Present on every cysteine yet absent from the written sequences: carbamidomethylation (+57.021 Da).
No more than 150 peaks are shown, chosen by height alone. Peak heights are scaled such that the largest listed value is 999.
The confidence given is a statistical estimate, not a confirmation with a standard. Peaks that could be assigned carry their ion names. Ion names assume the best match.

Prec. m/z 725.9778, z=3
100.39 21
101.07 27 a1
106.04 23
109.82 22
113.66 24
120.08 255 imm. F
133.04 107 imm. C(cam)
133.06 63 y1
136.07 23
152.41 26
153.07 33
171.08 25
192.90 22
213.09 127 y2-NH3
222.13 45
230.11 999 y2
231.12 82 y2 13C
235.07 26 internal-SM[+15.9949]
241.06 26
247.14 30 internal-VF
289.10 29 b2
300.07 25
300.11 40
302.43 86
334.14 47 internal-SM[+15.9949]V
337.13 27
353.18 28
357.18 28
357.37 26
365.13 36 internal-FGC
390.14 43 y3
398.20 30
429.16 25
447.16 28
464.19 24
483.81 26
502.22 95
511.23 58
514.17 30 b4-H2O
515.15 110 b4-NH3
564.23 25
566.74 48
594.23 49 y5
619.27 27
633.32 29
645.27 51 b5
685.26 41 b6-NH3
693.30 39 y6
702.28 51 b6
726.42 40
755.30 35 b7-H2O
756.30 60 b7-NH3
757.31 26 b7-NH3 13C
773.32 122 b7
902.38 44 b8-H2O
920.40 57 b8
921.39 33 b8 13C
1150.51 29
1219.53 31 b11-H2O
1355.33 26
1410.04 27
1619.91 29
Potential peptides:
1) QCQDLGAFTESM[+15.9949]VVFGCPN (near certain, 99%)
Modifications: oxidation on M12; Molecular formula: C91H138N24O32S3; Theoretical neutral mass: 2174.9071 Da; Precursor mass error: +2.0 ppm; Matched intensity: 70%; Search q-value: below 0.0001; Protein: Complement C3 (C3, P01024); Residues: 1645-1663; Species: Homo sapiens; Residues the ladder does not order: Q1-C2, Q3-L5, T9-V13, F15-G16

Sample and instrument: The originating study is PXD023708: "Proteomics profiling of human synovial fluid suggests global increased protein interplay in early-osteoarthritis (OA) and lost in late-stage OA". Organism: Homo sapiens. Sample conditions: material: synovial fluid; clinical group: knee osteoarthritis. The protease used was trypsin. The fragmentation method was HCD, and the measurements were made on Q Exactive HF-X.